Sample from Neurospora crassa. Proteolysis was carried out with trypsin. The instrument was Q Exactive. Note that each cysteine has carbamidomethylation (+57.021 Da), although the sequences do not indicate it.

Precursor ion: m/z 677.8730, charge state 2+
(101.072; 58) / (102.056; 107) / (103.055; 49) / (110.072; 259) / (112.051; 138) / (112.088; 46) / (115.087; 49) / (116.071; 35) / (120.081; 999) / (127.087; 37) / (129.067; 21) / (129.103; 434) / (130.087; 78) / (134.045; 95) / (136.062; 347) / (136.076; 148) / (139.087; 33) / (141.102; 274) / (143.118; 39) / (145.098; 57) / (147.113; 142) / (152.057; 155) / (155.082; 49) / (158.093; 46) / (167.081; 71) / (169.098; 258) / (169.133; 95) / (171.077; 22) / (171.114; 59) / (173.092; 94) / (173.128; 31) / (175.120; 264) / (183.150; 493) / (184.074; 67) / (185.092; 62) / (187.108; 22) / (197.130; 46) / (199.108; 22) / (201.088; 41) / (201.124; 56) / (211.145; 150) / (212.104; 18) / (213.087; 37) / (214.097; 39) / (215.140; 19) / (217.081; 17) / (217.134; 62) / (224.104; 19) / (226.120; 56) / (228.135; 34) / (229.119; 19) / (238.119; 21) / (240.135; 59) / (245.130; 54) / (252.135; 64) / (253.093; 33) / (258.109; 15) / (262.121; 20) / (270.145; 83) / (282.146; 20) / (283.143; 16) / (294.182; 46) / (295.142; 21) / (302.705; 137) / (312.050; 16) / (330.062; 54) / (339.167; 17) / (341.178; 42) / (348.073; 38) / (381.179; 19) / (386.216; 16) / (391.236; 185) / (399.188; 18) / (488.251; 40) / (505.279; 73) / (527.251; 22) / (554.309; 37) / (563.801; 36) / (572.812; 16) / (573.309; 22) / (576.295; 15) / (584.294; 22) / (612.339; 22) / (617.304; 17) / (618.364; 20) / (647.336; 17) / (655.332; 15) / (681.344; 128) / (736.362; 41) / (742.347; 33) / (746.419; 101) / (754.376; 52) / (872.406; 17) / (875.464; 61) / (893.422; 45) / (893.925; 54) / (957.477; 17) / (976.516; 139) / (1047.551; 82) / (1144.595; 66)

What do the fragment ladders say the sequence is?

With m/z 677.8730 and charge 2+, the precursor has a neutral mass of 1353.731 Da.

y series, reading in from the C-terminus, initial value water plus a proton (19.018):
y1 147.113: +128.095 = K
y2 294.182: +147.069 = F
y3 391.236: +97.054 = P
y4 505.279: +114.043 = N
y5 618.364: +113.085 = L/I
y(n) 746.419: +128.055 = possibly Q, or A + G
y(n) 875.464: +129.045 = E
y(n) 976.516: +101.052 = T
y(n) 1047.551: +71.035 = A
y(n) 1144.595: +97.044 = P
What remains between the final y ion and the whole peptide (MH+)? 210.14 = possibly L/I + P

Sequence with mass gaps: <gap 210.14>PATE<gap 128.055>LNPFK. I and L are not distinguished.

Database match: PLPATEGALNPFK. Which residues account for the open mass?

210.14 Da is PL, whose residues add up to 210.137.
128.055 Da is GA, whose residues add up to 128.059.
The peptide's calculated mass is 1353.729 Da.

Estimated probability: 99%
Peak identities: 147.113 y1+; 294.182 y2+; 391.236 y3+; 505.279 y4+; 618.364 y5+; 746.419 y7+; 875.464 y8+; 976.516 y9+; 1047.551 y10+; 1144.595 y11+; 572.812 y11++; 211.145 b2+; 129.103 y1-H2O+; 130.087 y1-NH3+; 488.251 y4-NH3+; 563.801 y11-H2O++; 183.150 a2+; 252.135 int(PAT-H2O); 258.109 int(EGA); 270.145 int(PAT); 399.188 int(PATE); 527.251 int(PATEGA); 102.056 imm. E; 120.081 imm. F; 573.309 y11++ iso1